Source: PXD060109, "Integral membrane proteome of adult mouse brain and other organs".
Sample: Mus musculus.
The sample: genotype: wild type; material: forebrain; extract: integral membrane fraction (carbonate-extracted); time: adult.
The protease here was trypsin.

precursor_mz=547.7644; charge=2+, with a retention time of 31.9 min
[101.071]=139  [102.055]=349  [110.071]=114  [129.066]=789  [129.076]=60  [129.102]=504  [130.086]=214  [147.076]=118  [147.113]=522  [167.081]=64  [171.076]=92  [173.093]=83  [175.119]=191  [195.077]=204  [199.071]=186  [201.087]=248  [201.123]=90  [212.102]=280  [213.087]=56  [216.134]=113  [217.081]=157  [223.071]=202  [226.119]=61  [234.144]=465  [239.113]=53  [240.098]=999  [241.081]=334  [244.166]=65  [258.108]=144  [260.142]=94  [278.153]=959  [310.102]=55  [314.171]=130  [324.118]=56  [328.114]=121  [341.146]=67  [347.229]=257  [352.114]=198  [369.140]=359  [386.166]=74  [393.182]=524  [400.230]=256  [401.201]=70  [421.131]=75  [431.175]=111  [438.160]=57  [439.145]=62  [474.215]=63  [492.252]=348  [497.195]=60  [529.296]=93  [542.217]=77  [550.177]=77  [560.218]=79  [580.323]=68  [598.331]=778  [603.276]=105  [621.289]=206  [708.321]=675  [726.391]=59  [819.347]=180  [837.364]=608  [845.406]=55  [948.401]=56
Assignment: [-17.0265]-QEQQPTPGAR
Conf.: 99%
Other possibilities: none found
Modified residues: cyclisation to pyroglutamate on the N-terminus
Molecular formula: C45H71N15O17
Share of listed intensity explained: 26%
Cleavages seen: 6 of 9
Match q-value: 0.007
Species: Mus musculus
Order taken from the database: P5-T6, P7-A9
Fragment annotation: Imm-Q at 101.071, Imm-E at 102.055, y1 at 175.119, a2 at 213.087, b2-H2O at 223.071, internal PGA at 226.119, b2 at 241.081, a3 at 341.146, b3-NH3 at 352.114, b3 at 369.140, internal EQQ at 386.166, y4 at 400.230, y9 2+ at 492.252, b4 at 497.195, y6-H2O at 580.323, y6 at 598.331, y7 at 726.391